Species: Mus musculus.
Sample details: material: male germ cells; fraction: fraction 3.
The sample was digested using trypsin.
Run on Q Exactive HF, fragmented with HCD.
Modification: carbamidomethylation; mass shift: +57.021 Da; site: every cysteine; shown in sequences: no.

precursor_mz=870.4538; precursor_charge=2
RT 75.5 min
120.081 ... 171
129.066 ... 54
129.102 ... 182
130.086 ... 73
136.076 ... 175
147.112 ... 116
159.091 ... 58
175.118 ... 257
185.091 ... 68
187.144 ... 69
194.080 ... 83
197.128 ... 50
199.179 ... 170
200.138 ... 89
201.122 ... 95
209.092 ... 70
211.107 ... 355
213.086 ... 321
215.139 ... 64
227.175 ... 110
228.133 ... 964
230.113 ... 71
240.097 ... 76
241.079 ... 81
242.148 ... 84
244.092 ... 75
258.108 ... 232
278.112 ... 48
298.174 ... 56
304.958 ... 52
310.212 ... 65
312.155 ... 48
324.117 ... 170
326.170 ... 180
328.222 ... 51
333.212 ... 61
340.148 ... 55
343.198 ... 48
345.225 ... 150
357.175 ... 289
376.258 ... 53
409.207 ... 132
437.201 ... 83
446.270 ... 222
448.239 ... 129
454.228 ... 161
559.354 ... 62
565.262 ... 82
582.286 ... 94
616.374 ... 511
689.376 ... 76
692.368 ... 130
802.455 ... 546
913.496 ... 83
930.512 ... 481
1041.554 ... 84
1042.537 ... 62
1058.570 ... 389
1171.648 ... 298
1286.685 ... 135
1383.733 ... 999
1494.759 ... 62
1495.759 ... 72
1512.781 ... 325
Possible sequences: {"VQEPDLQQWGLTGIR": 0.99}
Modified residues: none
Molecular formula: C77H122N22O24
Theoretical neutral mass: 1738.9002 Da
Matched intensity: 74%
Bond coverage: 12 of 14
Peaks accounted for:
imm W	159.091
y1	175.118
internal PD-CO	185.091
internal LT-CO	187.144
internal LT-H2O	197.128
a2	200.138
b2-NH3	211.107
internal PD	213.086
internal LT	215.139
b2	228.133
internal QE-CO	230.113
internal QE-H2O	240.097
internal LQ	242.148
internal QE	258.108
internal PDL	326.170
b3-NH3	340.148
y3	345.225
b3	357.175
b4-NH3	437.201
y4	446.270
b4	454.228
y5	559.354
internal PDLQQ	582.286
y6	616.374
y12^2	692.368
y7	802.455
y8	930.512
y9	1058.570
y10	1171.648
y11	1286.685
y12	1383.733
y13-H2O	1494.759
y13-NH3	1495.759
y13	1512.781